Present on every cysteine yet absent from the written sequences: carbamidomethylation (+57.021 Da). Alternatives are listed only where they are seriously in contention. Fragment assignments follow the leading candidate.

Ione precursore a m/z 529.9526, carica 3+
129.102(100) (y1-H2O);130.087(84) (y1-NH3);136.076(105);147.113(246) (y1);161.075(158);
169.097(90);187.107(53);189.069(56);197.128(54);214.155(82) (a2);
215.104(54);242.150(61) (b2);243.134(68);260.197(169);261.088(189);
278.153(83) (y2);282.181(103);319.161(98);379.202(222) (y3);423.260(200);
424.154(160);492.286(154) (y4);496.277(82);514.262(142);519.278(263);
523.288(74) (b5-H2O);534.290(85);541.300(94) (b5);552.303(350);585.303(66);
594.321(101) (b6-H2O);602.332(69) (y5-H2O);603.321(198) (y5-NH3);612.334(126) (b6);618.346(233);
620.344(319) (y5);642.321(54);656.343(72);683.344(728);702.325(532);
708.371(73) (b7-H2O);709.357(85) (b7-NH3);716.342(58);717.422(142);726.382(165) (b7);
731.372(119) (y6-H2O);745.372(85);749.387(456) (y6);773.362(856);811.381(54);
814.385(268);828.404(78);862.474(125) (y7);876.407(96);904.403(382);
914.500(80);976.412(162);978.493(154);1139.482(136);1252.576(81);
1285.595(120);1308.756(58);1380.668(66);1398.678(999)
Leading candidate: QILEGANLEQITMK
Confidence: secure, 99%
Calculated mass: 1586.8338 Da
Precursor mass error: +1.4 ppm
Explained intensity: 27%
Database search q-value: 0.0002
Precursor neutral mass: 1586.836 Da
Order taken from the database: Q1-I2, L3-G5

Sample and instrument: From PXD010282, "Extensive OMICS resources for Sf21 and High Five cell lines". Species in the dataset: Spodoptera frugiperda and Trichoplusia ni. Sample details: strain: High Five; material: cells; extract: tryptic peptides, high pH reversed-phase prefractionated; method: MaxQuant Andromeda peak list, HCD FTMS. Cleaved with trypsin. Charge deconvolution was applied to those fragments whose charge was readable.